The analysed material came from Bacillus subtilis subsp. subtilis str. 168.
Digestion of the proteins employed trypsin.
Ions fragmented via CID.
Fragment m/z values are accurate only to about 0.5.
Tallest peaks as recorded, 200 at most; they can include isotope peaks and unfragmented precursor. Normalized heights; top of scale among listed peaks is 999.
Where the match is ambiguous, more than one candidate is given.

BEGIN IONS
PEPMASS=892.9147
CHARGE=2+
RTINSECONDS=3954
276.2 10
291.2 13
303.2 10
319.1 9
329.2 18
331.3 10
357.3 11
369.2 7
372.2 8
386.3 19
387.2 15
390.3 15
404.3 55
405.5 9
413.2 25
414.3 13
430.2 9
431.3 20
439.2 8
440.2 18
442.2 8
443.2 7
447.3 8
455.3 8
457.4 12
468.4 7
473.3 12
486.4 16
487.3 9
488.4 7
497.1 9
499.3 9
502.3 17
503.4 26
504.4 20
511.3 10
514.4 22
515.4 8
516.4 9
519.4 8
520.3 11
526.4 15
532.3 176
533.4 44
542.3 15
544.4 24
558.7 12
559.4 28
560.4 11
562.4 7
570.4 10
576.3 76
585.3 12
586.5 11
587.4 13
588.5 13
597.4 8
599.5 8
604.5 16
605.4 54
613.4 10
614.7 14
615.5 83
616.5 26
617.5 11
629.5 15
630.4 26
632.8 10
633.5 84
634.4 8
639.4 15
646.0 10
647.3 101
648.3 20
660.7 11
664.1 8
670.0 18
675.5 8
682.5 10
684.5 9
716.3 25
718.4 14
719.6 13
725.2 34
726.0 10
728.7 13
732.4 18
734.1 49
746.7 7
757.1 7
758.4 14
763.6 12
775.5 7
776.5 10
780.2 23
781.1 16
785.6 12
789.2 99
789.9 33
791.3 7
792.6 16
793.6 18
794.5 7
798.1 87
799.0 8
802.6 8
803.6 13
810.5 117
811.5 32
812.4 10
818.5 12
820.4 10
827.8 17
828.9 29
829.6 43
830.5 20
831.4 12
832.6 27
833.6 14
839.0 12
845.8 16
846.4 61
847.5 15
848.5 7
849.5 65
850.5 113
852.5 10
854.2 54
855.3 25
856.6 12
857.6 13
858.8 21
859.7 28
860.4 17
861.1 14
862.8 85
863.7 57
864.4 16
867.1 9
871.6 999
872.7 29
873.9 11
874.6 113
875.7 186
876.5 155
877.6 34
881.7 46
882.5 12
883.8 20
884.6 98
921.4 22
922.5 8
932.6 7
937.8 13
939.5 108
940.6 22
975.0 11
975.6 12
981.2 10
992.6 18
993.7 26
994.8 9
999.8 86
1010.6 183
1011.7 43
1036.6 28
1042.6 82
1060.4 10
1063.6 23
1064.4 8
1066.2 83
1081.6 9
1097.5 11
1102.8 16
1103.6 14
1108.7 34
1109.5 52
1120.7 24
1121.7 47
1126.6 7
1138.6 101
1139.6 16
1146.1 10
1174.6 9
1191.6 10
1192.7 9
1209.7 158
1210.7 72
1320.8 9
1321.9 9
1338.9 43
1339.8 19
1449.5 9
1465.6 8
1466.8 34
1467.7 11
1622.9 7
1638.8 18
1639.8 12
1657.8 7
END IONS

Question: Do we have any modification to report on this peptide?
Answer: Yes. On the peptide: carbamylation on the N-terminus.

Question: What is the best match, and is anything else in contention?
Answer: [+43.0058]-FQQEAQAEYDQTRK
Match probability: 85%

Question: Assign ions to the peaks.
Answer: 404.3 is y3, 532.3 is y4, 810.5 is y6, 939.5 is y7, 1010.6 is y8, 1138.6 is y9, 1209.7 is y10, 605.4 is y10(2+), 1466.8 is y12, 734.1 is y12(2+), 798.1 is y13(2+), 576.3 is b4, 846.4 is b7, 514.4 is y4-18, 921.4 is y7-18, 789.2 is y13-18(2+), 559.4 is b4-17, 647.3 is b5 or y5, 405.5 is y3 iso1, 515.4 is y4-18 iso1, 533.4 is y4 iso1, 560.4 is b4-17 iso1, 811.5 is y6 iso1, 847.5 is b7 iso1, 922.5 is y7-18 iso1, 940.6 is y7 iso1, 1011.7 is y8 iso1, 1139.6 is y9 iso1, 1210.7 is y10 iso1, 1467.7 is y12 iso1

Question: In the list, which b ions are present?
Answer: b4 and b7.

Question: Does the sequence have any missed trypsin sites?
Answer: Yes; the enzyme missed 1, after R13.

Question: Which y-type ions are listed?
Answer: y3, y4, y6, y7, y8, y9, y10, y12 and y13.

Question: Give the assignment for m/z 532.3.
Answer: m/z 532.3 is due to y4, that is, the last 4 residues (QTRK), charge 1+.